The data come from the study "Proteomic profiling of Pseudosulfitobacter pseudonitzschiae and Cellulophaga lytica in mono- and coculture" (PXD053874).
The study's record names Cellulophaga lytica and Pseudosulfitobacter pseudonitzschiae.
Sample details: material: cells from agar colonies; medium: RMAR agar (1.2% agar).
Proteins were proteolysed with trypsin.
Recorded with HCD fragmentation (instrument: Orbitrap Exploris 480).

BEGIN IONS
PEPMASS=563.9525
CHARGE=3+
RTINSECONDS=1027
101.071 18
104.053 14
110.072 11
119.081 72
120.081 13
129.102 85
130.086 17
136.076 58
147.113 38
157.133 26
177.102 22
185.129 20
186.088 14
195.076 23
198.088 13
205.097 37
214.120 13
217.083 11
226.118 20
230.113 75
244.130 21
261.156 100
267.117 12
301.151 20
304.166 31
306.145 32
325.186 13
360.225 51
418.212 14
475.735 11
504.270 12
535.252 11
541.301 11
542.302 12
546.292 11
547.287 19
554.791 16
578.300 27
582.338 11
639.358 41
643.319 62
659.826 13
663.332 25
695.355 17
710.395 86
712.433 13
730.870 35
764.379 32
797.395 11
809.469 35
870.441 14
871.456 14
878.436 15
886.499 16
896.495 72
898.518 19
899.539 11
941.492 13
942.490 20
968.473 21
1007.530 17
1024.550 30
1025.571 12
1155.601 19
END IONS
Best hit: TQAAYMQSVAGHQAVK
Estimated probability: 0.99
Mods: none
Theoretical neutral mass: 1688.8304 Da
Precursor mass error: +3.1 ppm
Species: Cellulophaga lytica
Peptide ends: one end was not made by the enzyme
Ions assigned: y7 710.395, y1-H2O 129.102, b2 230.113, y9 896.495, immonium Y 136.076, y6 639.358, y1 147.113, y14^2 730.870, y8 809.469, internal AAY 306.145, y10 1024.550, y11^2 578.300, b3 301.151, y11 1155.601, immonium Q 101.071, y1-NH3 130.086, y10-NH3 1007.530, y13^2 695.355, immonium M 104.053, y12^2 659.826, y10-NH3^2 504.270, immonium H 110.072, b5 535.252, y5 582.338